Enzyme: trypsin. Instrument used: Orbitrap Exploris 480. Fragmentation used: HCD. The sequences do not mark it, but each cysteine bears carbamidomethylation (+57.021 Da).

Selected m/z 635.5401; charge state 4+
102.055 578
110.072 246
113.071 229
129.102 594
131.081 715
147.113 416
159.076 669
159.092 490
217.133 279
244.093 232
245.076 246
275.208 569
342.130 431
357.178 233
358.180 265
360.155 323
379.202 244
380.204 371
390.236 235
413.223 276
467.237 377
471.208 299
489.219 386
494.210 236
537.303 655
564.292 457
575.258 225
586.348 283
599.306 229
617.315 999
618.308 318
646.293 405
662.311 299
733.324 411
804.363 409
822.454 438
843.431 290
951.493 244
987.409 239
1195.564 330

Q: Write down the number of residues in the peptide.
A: Residues: 24.

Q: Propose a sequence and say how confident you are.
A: {"ASAGPHPDAPEDAGADEEWVFDKK": 0.99}

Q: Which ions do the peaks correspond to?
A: 147.113 is y1+ +K, 275.208 is y2+ +K, 390.236 is y3+ +D, 537.303 is y4+ +F, 822.454 is y6+ +WV, 951.493 is y7+ +E, 1195.564 is y9+ +DE, 662.311 is y11++ +GA, 159.076 is b2+ +AS, 733.324 is b8+, 804.363 is b9+ +A, 129.102 is y1-H2O+, 131.081 is a2+, 244.093 is internal DAG, 245.076 is internal ED, 342.130 is internal PED, 102.055 is immonium E, 110.072 is immonium H, 159.092 is immonium W

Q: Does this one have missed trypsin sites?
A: 1, C-terminal to K23.

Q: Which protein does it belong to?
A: Myosin-binding protein C, cardiac-type (Mybpc3, O70468), residues 689 to 712.

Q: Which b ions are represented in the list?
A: b2, b8 and b9.